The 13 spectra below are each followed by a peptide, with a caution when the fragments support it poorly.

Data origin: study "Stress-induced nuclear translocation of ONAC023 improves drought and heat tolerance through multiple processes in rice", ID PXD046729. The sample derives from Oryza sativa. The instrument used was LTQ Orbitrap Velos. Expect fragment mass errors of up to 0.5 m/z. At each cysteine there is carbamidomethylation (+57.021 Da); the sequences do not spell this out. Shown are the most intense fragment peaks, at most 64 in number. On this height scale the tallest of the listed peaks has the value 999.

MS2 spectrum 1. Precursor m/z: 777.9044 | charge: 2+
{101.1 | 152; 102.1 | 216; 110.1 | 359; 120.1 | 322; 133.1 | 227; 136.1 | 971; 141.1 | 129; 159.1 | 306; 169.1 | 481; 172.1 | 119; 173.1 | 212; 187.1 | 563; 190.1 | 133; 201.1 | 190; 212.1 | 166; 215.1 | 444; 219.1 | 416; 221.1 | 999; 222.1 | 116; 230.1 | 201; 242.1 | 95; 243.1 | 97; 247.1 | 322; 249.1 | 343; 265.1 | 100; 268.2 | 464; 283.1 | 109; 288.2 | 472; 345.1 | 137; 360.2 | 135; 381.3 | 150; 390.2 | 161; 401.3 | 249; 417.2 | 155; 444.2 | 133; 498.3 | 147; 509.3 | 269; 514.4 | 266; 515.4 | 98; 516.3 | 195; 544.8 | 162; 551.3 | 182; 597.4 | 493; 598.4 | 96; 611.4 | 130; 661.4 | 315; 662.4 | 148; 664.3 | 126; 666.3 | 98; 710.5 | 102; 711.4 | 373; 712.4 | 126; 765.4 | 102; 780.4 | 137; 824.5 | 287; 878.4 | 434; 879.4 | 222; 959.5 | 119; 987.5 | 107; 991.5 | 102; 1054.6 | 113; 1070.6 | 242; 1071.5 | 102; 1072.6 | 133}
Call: unidentified

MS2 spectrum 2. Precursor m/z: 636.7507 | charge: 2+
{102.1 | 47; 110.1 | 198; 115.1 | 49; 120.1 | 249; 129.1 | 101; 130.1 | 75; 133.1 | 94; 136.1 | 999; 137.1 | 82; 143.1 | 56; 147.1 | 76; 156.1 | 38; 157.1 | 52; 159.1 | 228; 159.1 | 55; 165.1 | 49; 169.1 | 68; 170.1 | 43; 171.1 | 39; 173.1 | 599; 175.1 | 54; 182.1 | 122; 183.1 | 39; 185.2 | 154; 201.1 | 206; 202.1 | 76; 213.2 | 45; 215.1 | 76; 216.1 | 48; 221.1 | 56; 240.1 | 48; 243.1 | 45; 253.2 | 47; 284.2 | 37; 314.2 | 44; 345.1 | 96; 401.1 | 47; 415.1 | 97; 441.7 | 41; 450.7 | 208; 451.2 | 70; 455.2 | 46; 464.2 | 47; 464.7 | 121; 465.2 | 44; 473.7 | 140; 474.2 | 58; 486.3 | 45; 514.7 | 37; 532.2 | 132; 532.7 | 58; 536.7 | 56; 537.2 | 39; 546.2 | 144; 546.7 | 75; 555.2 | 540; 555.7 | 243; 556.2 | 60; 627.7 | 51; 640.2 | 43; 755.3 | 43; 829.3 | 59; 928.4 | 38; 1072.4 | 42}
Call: not identified

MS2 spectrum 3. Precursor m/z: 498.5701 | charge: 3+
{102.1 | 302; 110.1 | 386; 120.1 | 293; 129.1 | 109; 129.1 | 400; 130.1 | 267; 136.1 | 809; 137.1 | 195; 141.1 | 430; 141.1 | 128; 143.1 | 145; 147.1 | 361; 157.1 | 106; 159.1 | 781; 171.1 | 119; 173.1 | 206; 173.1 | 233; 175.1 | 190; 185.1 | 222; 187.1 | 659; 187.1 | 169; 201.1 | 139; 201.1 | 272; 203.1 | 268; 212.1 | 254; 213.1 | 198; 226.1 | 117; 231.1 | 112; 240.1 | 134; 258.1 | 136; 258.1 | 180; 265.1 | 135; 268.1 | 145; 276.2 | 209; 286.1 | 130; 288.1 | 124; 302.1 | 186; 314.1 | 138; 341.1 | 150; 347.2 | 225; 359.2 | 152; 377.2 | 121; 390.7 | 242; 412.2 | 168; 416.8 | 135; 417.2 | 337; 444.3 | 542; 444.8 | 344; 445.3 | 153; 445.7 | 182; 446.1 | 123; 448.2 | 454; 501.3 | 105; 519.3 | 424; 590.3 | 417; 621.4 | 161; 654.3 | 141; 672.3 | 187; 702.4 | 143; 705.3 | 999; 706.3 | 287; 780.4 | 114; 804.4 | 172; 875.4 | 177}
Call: unknown

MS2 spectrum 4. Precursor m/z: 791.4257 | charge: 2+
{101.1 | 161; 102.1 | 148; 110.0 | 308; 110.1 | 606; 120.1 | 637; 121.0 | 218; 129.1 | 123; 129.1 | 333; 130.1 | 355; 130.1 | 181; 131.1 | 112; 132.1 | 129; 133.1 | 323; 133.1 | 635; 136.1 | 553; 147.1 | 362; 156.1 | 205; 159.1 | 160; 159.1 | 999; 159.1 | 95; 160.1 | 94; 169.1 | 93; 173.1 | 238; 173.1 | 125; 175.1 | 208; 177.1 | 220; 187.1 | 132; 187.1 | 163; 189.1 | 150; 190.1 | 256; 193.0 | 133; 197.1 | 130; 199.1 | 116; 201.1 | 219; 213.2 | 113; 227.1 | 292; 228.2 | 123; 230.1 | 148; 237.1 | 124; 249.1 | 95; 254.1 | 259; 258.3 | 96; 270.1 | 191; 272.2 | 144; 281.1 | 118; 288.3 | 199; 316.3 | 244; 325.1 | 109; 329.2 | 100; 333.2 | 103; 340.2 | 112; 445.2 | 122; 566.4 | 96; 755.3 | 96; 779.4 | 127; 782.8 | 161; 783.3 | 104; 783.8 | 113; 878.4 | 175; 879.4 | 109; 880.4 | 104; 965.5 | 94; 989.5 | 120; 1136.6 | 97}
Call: not identified

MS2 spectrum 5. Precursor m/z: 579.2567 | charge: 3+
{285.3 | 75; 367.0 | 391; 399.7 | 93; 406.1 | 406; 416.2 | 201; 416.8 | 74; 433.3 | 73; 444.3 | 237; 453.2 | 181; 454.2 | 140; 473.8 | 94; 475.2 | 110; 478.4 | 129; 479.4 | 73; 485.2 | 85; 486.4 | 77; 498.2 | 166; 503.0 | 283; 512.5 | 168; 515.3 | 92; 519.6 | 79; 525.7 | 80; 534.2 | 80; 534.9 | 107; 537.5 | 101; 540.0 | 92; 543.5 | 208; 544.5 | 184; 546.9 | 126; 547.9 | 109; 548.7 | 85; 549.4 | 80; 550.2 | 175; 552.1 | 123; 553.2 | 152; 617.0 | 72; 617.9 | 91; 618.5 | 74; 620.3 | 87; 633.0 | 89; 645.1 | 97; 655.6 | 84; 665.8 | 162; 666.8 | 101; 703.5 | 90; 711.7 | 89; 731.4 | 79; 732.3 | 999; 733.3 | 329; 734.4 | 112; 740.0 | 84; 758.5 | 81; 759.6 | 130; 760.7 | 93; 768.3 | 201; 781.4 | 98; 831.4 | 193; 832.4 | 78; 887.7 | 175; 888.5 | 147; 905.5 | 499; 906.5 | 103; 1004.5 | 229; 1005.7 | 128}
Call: no confident match

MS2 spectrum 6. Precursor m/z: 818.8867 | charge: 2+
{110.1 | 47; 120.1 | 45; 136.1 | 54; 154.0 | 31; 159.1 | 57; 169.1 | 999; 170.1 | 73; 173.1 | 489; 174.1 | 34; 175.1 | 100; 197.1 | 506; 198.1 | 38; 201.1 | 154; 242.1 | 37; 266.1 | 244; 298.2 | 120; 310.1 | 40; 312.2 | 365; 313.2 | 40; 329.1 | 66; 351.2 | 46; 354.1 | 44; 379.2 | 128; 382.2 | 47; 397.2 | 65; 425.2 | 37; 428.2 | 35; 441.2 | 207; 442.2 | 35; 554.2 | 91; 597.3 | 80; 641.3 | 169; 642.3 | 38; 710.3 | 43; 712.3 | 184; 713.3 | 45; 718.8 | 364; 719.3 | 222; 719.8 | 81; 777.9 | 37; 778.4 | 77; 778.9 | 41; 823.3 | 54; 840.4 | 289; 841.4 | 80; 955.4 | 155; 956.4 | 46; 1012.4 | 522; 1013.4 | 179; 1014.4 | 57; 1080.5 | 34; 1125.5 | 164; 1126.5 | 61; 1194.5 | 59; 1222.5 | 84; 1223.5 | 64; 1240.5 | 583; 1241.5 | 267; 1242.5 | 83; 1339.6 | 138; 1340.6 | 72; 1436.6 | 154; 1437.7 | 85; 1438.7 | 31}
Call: not identified

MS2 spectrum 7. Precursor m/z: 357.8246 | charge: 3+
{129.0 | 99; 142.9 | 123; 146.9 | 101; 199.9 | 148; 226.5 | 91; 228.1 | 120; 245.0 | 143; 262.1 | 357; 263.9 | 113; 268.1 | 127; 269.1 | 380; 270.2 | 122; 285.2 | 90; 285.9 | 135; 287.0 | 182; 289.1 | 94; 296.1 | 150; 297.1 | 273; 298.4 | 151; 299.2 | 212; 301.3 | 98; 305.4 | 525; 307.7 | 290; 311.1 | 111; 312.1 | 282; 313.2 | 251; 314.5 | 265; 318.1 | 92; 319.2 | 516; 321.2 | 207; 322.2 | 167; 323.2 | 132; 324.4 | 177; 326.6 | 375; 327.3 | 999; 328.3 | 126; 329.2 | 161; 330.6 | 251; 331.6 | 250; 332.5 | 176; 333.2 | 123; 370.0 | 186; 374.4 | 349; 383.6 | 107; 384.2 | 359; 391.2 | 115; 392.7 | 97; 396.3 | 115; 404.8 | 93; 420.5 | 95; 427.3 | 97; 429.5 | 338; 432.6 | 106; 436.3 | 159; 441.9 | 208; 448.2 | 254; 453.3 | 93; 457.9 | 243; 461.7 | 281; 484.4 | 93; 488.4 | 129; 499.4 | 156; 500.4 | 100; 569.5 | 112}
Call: FT[+79.9663]KLADS[+79.9663]K selected as M+2 0.90
Order not fixed by the main ion series: K3-L4, D6-K8
Matched peaks: {"461.7": "y7(2+)", "329.2": "b2", "285.9": "b4(2+)", "321.2": "b5(2+)"}

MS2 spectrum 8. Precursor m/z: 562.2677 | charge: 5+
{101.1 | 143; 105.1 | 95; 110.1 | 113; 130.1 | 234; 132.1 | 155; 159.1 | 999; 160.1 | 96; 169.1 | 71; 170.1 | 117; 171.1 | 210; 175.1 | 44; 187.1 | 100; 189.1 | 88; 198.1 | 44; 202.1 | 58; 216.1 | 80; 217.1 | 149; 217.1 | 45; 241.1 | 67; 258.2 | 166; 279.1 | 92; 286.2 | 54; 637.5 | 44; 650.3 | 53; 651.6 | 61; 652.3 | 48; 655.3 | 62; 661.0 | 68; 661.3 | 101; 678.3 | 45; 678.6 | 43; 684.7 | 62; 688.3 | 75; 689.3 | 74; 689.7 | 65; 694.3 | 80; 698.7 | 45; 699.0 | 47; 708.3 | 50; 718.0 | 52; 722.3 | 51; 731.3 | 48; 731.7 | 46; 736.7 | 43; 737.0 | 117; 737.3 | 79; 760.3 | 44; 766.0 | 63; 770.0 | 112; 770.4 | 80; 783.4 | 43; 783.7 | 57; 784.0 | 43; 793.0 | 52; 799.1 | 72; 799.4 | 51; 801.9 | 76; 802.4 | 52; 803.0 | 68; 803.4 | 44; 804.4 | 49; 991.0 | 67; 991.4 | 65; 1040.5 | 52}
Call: no confident match

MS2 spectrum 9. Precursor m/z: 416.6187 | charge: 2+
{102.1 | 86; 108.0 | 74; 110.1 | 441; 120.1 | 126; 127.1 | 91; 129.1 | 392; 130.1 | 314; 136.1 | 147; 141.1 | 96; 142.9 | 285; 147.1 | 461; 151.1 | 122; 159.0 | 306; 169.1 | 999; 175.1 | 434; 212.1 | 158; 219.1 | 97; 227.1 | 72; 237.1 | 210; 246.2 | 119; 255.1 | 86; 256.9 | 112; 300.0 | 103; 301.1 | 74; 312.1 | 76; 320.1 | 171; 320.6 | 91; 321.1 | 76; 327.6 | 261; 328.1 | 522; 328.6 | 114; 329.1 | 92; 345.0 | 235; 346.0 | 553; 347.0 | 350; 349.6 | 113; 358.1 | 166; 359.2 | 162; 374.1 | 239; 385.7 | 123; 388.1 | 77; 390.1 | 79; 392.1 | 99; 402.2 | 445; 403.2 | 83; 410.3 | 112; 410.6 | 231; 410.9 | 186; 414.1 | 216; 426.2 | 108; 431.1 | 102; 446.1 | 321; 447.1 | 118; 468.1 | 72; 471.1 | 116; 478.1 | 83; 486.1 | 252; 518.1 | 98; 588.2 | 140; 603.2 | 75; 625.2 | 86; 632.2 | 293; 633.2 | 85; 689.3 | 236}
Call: none found

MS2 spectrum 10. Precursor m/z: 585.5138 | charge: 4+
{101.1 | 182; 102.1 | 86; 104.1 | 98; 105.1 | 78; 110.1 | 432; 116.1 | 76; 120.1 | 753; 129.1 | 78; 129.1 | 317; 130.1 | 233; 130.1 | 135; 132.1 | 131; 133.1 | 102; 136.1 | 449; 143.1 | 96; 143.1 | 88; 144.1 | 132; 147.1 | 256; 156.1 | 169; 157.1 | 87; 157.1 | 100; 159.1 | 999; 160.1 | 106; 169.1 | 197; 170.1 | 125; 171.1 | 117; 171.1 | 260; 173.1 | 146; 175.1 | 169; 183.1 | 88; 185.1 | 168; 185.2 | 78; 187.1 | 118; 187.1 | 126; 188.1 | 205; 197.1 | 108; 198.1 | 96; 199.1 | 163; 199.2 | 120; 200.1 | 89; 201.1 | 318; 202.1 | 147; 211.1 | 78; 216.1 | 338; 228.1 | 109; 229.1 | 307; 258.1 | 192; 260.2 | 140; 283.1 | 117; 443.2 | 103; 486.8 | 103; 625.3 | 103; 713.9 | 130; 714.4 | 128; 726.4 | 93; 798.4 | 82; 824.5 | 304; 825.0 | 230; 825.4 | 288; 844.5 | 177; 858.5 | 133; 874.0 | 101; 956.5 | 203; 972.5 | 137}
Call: no confident match

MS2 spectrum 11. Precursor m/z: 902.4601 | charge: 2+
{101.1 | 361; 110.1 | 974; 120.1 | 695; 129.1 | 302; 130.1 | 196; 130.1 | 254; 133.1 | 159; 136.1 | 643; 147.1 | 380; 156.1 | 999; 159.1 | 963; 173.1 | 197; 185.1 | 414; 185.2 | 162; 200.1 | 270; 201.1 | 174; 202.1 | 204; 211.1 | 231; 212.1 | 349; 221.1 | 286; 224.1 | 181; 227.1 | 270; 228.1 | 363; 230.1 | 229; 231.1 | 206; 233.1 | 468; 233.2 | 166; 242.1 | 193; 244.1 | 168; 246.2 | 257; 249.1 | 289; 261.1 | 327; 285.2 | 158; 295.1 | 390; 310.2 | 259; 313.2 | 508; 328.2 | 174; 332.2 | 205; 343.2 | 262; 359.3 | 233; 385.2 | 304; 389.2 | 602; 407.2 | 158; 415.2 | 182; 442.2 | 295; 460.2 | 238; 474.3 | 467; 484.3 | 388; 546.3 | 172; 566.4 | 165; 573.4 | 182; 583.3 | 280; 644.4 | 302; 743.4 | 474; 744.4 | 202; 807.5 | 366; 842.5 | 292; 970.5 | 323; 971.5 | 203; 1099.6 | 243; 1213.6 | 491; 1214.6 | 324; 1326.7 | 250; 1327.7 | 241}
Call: no confident match

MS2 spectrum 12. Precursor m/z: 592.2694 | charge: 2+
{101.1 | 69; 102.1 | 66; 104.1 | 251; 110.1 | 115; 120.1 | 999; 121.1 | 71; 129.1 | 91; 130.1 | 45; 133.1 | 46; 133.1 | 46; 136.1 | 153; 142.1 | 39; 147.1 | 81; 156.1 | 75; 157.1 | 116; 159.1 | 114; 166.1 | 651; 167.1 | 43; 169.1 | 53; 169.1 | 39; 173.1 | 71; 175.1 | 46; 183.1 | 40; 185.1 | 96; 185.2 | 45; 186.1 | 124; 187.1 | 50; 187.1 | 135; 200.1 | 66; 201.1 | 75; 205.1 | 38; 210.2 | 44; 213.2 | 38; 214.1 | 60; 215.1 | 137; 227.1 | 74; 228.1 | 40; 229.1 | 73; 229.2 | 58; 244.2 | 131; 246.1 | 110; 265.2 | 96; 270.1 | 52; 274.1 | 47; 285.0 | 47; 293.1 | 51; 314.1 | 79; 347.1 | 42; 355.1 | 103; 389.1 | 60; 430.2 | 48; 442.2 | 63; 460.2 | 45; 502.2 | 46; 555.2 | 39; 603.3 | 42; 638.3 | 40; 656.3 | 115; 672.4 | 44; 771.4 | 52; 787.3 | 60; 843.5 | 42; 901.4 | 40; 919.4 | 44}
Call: no confident match

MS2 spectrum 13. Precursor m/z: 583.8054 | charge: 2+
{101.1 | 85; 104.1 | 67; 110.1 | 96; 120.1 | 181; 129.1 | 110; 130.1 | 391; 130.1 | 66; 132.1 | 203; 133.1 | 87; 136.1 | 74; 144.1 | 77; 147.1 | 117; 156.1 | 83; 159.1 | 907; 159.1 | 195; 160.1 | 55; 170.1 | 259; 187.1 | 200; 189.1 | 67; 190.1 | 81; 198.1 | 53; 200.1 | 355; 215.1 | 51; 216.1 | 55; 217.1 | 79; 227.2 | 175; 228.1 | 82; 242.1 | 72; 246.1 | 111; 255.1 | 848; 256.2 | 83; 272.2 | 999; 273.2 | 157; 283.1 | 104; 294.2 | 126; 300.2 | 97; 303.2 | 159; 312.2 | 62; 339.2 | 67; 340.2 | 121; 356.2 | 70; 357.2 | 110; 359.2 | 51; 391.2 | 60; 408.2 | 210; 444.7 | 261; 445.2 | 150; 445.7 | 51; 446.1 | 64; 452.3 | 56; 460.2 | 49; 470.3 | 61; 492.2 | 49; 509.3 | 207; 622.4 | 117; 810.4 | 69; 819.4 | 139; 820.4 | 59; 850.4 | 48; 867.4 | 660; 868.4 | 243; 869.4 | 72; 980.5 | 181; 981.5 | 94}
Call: unidentified